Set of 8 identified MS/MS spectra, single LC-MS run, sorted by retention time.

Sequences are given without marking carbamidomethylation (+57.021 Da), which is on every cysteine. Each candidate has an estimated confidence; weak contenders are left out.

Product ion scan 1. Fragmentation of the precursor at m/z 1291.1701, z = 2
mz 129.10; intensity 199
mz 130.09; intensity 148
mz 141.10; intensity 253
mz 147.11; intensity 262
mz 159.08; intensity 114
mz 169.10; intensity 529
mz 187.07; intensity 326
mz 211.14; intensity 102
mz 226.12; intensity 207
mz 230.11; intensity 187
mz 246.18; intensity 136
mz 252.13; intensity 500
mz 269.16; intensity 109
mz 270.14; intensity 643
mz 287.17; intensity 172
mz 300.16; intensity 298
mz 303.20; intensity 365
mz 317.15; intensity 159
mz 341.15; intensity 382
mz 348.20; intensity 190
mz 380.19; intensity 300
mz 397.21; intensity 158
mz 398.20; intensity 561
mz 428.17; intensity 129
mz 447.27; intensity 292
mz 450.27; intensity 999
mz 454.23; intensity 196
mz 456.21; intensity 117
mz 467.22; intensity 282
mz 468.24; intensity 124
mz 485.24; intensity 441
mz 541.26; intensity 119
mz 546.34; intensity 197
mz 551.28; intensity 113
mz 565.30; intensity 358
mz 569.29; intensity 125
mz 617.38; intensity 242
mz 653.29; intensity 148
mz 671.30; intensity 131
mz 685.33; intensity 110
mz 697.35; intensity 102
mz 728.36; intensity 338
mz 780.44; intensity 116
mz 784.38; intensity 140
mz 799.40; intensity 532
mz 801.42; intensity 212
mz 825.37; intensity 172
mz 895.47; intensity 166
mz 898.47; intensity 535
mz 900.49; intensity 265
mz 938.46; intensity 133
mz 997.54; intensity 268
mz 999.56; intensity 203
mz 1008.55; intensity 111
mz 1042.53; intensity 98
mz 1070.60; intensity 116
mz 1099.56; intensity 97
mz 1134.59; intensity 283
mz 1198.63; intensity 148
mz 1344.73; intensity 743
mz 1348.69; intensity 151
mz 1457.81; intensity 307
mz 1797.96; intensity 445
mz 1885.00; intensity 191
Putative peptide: GELPATQSPQDLPLHVVAYDFGVK 99%
Backbone bonds with an ion: 18 of 23; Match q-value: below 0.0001; Protein match: Carbamoyl phosphate synthase small chain (carA, B4F2U0); Residues: 179-202; Measured neutral mass: 2580.326 Da
Fragment assignments:
129.10 y1-H2O
130.09 y1-NH3
141.10 internal PA-CO
147.11 y1
159.08 a2
169.10 internal PA
187.07 b2
211.14 internal LP
226.12 internal PQ
230.11 internal TQ
246.18 y2
252.13 internal PAT-H2O
270.14 internal PAT
300.16 b3
303.20 y3
317.15 internal TQS
341.15 internal PQD
348.20 internal PLH
397.21 b4
398.20 internal PATQ
447.27 internal PLHV
450.27 y4
454.23 internal PQDL
485.24 internal PATQS
546.34 internal PLHVV
551.28 b6-H2O
565.30 y5
569.29 b6
617.38 internal PLHVVA
697.35 b7
728.36 y6
784.38 b8
799.40 y7
898.47 y8
997.54 y9
1134.59 y10
1344.73 y12
1457.81 y13
1797.96 y16
1885.00 y17

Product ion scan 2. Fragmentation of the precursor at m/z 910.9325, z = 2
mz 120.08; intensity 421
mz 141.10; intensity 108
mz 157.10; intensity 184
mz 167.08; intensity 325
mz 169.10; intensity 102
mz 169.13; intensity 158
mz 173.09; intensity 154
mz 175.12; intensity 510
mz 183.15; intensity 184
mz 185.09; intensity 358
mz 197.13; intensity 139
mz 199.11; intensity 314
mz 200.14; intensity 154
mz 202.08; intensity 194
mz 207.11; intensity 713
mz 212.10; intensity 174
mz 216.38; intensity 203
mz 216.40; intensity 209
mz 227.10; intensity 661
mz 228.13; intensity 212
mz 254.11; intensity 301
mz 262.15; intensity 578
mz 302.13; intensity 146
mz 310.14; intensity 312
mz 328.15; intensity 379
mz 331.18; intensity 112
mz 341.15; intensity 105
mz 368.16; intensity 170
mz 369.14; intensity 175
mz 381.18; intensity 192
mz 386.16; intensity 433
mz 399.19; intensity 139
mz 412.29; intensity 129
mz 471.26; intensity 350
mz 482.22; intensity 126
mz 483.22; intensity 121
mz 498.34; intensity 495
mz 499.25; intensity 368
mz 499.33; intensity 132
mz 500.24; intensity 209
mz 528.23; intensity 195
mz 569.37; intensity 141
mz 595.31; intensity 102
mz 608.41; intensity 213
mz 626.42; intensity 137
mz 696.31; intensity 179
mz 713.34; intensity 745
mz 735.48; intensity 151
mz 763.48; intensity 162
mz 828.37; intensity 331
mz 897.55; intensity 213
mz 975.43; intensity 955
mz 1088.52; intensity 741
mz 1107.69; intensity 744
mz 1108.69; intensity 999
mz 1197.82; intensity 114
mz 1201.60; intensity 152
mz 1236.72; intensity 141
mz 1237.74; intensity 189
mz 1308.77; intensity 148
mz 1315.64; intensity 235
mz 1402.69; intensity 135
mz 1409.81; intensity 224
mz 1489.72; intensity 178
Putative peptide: SFPSSNIIFDNNYFR 98%
Backbone bonds with an ion: 9 of 14; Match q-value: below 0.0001; Protein match: SMI1/KNR4 family protein (PMI1132, B4EVS5); Residues: 164-178; Measured neutral mass: 1819.850 Da
Fragment assignments:
120.08 immonium F
175.12 y1
207.11 a2
499.25 internal PSSNI
696.31 y5-NH3
713.34 y5
828.37 y6
975.43 y7
1088.52 y8
1201.60 y9
1315.64 y10
1402.69 y11
1489.72 y12
Probable co-eluting peptide: IAPETAEPISQLAPLLR/2 at m/z 910.02, with y4 498.34, y5 569.37, y8 897.55, y10 1107.69

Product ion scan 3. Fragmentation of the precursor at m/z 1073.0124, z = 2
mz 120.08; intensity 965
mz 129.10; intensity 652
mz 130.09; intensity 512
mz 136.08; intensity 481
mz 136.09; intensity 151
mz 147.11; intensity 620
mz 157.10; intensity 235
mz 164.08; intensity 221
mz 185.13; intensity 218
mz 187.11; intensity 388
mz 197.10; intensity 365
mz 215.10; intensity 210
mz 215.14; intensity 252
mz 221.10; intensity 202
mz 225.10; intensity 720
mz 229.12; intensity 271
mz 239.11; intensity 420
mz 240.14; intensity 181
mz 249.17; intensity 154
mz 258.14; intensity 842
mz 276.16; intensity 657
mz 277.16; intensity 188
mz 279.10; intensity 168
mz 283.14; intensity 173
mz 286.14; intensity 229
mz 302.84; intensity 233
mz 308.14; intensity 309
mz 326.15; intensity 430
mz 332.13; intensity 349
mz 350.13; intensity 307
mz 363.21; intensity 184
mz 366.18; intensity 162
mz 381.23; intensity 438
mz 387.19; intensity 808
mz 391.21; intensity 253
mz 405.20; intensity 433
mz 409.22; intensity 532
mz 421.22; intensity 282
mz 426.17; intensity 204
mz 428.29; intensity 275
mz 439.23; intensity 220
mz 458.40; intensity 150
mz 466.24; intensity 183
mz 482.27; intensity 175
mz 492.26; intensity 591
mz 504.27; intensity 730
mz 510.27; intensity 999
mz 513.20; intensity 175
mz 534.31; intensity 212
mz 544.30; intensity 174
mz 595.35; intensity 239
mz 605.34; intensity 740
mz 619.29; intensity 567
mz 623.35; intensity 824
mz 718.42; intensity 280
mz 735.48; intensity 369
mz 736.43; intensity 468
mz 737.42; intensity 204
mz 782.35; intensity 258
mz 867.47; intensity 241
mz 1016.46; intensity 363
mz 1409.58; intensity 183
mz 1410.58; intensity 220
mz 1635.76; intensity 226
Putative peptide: ALSHTLLMFDSFYDVEEK 99%
Backbone bonds with an ion: 13 of 17; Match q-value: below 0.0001; Protein match: Aconitate hydratase B (acnB, B4F0Y3); Residues: 118-135; Measured neutral mass: 2144.010 Da
Fragment assignments:
120.08 immonium F
129.10 y1-H2O
130.09 y1-NH3
136.08 immonium Y
147.11 y1
185.13 b2
187.11 internal DV-CO
197.10 internal SH-CO
215.10 internal DV
215.14 internal TL
221.10 internal HT-H2O
225.10 internal SH
229.12 internal VE
239.11 internal HT
258.14 y2-H2O
276.16 y2
308.14 internal SHT-H2O
326.15 internal SHT
332.13 internal FDS-H2O
350.13 internal FDS
381.23 a4
387.19 y3-H2O
391.21 b4-H2O
405.20 y3
409.22 b4
426.17 internal FYD
439.23 internal LSHT
482.27 a5
492.26 b5-H2O
504.27 y4
510.27 b5
513.20 internal DSFY
595.35 a6
605.34 b6-H2O
619.29 y5
623.35 b6
718.42 b7-H2O
736.43 b7
782.35 y6
867.47 b8
1016.46 y8
1409.58 y11
1410.58 y11+i
1635.76 y13

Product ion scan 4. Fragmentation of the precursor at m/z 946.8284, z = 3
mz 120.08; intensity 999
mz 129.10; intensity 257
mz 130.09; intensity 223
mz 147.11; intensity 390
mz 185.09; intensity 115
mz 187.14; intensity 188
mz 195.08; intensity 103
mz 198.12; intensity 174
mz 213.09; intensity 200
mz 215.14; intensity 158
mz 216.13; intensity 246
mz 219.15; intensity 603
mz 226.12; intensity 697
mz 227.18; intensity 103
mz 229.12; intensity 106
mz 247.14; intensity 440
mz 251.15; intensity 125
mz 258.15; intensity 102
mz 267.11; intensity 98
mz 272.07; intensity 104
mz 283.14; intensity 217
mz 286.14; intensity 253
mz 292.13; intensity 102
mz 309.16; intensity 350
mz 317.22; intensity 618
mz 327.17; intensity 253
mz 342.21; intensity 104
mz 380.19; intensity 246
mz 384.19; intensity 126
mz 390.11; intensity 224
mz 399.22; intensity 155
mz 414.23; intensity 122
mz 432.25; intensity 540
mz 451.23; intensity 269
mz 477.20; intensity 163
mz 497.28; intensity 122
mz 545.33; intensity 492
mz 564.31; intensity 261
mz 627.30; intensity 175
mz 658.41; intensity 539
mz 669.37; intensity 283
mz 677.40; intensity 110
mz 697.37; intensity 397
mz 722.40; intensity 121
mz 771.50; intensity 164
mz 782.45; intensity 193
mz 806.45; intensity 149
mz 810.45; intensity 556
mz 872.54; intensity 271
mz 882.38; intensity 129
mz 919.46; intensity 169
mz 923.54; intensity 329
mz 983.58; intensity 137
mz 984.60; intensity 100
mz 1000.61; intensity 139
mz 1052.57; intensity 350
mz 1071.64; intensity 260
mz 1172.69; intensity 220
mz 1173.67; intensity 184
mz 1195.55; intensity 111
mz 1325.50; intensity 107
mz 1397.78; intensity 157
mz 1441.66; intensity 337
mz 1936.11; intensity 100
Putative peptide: FVLAEHLIECNDPQTAQTIILDGIK 99%
Backbone bonds with an ion: 16 of 24; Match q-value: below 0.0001; Protein match: Porphyrin biosynthesis protein (hemY, B4F1X0); Residues: 267-291; Measured neutral mass: 2837.463 Da
Fragment assignments:
120.08 immonium F
129.10 y1-H2O
130.09 y1-NH3
147.11 y1
185.09 internal DP-CO
187.14 internal TI-CO
198.12 internal PQ-CO
213.09 internal DP
215.14 internal TI
219.15 a2
226.12 internal PQ
229.12 internal LD
247.14 b2
251.15 internal HL
267.11 internal EH
286.14 internal LDG
317.22 y3
327.17 internal PQT
380.19 internal EHL
390.11 internal CND
399.22 internal ILDG
414.23 y4-H2O
432.25 y4
451.23 internal LAEH
545.33 y5
658.41 y6
669.37 a6
697.37 b6
771.50 y7
782.45 a7
810.45 b7
872.54 y8
923.54 b8
983.58 y9-NH3
1000.61 y9
1052.57 b9
1071.64 y10
1172.69 y11
1397.78 y13
1441.66 b12

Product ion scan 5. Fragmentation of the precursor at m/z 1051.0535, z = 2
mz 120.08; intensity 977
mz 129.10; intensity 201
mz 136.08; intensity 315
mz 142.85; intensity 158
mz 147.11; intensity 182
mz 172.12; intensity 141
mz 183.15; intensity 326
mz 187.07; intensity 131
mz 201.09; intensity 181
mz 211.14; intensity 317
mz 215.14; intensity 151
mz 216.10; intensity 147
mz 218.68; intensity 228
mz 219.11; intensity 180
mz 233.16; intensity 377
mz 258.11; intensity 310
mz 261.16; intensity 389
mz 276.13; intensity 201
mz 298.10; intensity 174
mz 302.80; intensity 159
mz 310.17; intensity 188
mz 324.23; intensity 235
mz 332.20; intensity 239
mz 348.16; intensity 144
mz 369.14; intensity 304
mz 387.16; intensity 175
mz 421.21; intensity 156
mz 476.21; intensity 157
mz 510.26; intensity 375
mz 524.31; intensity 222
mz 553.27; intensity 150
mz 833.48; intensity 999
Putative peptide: IFAEGAFSQAFVPILAEYK 90%
Backbone bonds with an ion: 6 of 18; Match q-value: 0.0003; Protein match: Probable lipid II flippase MurJ (mviN, B4ETN3); Residues: 54-72; Measured neutral mass: 2100.092 Da
Fragment assignments:
120.08 immonium F
129.10 y1-H2O
136.08 immonium Y
147.11 y1
183.15 internal PI-CO
187.07 internal EG
201.09 internal AE
211.14 internal PI
216.10 internal SQ
219.11 internal FA
233.16 a2
258.11 internal AEG
261.16 b2
276.13 internal GAF
310.17 y2
324.23 internal PIL
332.20 b3
348.16 internal FAE
421.21 y3-H2O
510.26 y4
524.31 internal PILAE
833.48 y7

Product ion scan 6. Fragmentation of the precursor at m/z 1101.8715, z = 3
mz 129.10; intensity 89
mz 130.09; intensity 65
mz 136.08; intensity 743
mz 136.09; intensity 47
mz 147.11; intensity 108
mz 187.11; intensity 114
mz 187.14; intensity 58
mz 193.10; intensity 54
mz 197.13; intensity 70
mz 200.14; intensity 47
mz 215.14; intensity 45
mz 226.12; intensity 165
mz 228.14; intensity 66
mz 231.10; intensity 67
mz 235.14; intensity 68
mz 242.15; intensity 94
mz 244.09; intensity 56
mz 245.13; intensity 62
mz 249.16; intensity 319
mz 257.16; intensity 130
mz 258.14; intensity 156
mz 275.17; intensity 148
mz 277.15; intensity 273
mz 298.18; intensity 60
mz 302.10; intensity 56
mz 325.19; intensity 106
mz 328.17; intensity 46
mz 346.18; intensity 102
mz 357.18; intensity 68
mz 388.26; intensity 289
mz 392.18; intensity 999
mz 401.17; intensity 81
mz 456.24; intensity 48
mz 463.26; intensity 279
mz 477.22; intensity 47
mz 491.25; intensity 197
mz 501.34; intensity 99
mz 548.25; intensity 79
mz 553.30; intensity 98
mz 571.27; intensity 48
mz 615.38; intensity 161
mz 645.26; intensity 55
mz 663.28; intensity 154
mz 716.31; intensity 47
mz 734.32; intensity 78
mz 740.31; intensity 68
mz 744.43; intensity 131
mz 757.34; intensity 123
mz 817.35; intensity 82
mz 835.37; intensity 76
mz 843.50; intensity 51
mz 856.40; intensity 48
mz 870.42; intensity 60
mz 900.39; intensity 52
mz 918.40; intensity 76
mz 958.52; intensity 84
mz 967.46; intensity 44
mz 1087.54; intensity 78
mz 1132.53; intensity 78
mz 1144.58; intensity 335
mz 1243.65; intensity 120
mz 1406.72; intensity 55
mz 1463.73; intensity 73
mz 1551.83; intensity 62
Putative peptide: YLDVPFTMADATTLTEAGYVGEDVENIIQK 99%
Backbone bonds with an ion: 16 of 29; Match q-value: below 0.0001; Protein match: ATP-dependent Clp protease ATP-binding subunit ClpX (clpX, B4EU54); Residues: 135-164; Measured neutral mass: 3302.593 Da
Fragment assignments:
129.10 y1-H2O
130.09 y1-NH3
136.08 immonium Y
147.11 y1
187.14 internal TL-CO
197.13 internal VP
200.14 internal NI-CO
215.14 internal TL
228.14 internal NI
231.10 internal TE
242.15 internal IQ
244.09 internal EN
245.13 internal PF
249.16 a2
257.16 y2-H2O
258.14 y2-NH3
275.17 y2
277.15 b2
302.10 internal GED
328.17 internal PFT-H2O
346.18 internal PFT
357.18 internal ENI
388.26 y3
392.18 b3
401.17 internal VGED
456.24 internal VENI
463.26 a4
477.22 internal PFTM
491.25 b4
501.34 y4
548.25 internal PFTMA
615.38 y5
663.28 internal PFTMAD
744.43 y6
843.50 y7
958.52 y8
967.46 b8
1144.58 y10
1243.65 y11
1406.72 y12
1463.73 y13

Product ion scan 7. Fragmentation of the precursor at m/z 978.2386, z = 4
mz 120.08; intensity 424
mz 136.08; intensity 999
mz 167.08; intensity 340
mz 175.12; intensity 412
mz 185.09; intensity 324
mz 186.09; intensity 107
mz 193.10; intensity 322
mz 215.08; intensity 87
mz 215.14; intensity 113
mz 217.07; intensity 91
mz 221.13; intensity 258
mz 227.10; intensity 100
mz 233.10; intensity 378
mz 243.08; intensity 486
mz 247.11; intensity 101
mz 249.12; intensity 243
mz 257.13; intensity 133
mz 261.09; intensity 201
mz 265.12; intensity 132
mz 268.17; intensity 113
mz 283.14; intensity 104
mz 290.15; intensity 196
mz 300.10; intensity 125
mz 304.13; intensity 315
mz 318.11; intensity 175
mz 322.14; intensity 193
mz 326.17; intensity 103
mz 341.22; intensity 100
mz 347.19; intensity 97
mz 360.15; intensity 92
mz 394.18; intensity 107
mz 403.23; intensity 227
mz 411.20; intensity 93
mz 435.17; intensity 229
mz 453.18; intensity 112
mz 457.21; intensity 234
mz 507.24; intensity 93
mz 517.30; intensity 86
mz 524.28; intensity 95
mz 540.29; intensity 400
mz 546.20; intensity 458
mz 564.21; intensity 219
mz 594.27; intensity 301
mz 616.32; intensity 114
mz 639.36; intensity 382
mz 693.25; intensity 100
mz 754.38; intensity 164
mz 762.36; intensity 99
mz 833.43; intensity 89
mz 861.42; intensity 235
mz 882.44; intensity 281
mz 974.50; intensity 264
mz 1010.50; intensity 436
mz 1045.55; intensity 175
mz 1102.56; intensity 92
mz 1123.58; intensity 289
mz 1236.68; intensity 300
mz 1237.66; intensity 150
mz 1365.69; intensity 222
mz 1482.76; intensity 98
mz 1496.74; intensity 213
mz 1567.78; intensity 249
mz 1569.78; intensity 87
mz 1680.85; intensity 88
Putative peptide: EMGYTFVPPFDHPAVIAGQATLAMELLQQDVHLDR 90%
Backbone bonds with an ion: 16 of 34; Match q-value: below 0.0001; Protein match: L-threonine dehydratase (ilvA, B4F1U4); Residues: 148-182; Measured neutral mass: 3908.925 Da
Fragment assignments:
120.08 immonium F
136.08 immonium Y
175.12 y1
186.09 internal GQ
215.14 internal TL
221.13 internal TF-CO
233.10 a2
243.08 b2-H2O
247.11 internal YT-H2O
249.12 internal TF
257.13 internal QQ
261.09 b2
265.12 internal YT
268.17 internal PAV
290.15 y2
300.10 b3-H2O
304.13 internal GYT-H2O
318.11 b3
322.14 internal GYT
341.22 internal VIAG
360.15 internal PFD
403.23 y3
457.21 internal PPFD
540.29 y4
564.21 b5-H2O
594.27 internal PPFDH
639.36 y5
754.38 y6
882.44 y7
1010.50 y8
1123.58 y9
1236.68 y10
1365.69 y11
1496.74 y12
1567.78 y13
1569.78 b29-H2O²⁺
1680.85 y14

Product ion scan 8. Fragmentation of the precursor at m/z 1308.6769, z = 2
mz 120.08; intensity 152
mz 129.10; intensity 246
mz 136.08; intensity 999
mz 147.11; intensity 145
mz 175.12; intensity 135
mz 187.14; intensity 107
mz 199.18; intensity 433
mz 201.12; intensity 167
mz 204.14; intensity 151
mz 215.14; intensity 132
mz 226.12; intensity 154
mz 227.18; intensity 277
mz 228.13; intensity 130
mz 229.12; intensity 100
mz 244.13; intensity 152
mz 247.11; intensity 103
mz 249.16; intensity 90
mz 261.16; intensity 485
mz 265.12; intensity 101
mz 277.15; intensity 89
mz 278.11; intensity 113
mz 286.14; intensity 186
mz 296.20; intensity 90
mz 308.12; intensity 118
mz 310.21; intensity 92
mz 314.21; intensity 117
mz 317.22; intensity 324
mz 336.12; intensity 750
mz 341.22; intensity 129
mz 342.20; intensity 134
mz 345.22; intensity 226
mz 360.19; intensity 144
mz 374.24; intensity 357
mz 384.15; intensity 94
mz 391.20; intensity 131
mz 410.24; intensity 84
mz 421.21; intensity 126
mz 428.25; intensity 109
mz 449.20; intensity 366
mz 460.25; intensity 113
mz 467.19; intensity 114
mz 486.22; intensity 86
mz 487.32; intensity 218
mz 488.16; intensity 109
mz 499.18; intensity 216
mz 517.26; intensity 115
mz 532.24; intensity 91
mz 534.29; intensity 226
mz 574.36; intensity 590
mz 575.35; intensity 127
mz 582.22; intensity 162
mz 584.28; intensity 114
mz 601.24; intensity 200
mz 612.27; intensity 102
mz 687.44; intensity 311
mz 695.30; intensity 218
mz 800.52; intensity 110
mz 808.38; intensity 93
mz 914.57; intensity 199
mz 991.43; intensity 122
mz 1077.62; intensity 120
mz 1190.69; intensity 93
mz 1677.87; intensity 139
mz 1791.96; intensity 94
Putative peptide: LIDGYYTIDDQELYNLLSLLNK 99%
Backbone bonds with an ion: 12 of 21; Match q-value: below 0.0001; Protein match: D-serine dehydratase (dsdA, B4EUC4); Residues: 358-379; Measured neutral mass: 2615.339 Da
Fragment assignments:
129.10 y1-H2O
136.08 immonium Y
147.11 y1
187.14 internal TI-CO
199.18 a2
201.12 internal LS
215.14 internal TI
227.18 b2
228.13 internal NL
229.12 internal ID
244.13 y2-NH3
247.11 internal YT-H2O
249.16 internal LY-CO
261.16 y2
265.12 internal YT
277.15 internal LY
278.11 internal YN
286.14 internal IDG
314.21 a3
336.12 internal DGY
341.22 internal NLL
342.20 b3
374.24 y3
384.15 internal GYY
391.20 internal LYN
428.25 internal NLLS
449.20 internal IDGY
487.32 y4
488.16 internal DDQE
499.18 internal DGYY
574.36 y5
687.44 y6
800.52 y7
808.38 b7-H2O
914.57 y8
1077.62 y9
1677.87 y14

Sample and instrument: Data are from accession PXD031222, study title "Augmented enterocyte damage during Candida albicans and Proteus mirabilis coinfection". Organisms in this study: Candida albicans and Proteus mirabilis HI4320. Conditions of this sample: strain: HI4320; medium: KBM cell culture medium; treatment: none (unconditioned medium); time: 5 h. The proteins had been digested by trypsin. Spectra were acquired on Q Exactive HF.